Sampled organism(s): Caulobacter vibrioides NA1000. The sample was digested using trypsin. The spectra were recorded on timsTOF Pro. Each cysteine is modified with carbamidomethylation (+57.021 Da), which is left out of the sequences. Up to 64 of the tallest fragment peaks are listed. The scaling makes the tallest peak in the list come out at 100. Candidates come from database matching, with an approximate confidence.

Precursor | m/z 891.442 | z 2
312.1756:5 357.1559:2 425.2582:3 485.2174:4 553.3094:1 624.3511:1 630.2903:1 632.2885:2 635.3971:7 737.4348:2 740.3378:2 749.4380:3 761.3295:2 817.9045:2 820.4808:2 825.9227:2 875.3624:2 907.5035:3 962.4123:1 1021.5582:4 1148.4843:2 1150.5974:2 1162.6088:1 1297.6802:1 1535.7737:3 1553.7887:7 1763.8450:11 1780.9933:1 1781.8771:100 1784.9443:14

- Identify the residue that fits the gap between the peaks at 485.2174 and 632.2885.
  Observed difference: 147.0711. Matching residue: phenylalanine (F). Residue mass: 147.0684.

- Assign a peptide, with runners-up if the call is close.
  MPQQFENSANPLIHR
Match probability: 99%

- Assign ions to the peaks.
  312.1756 = y2; 357.1559 = b3; 425.2582 = y3; 485.2174 = b4; 630.2903 = internal PQQFE; 632.2885 = b5; 635.3971 = y5; 749.4380 = y6; 761.3295 = b6; 820.4808 = y7; 825.9227 = y14++; 875.3624 = b7; 907.5035 = y8; 962.4123 = b8; 1021.5582 = y9; 1150.5974 = y10; 1297.6802 = y11; 1535.7737 = y13-H2O; 1553.7887 = y13; 1781.8771 = precursor

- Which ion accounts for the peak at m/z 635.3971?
  mz=635.3971; ion=y5; description=the last 5 residues (PLIHR), charge 1+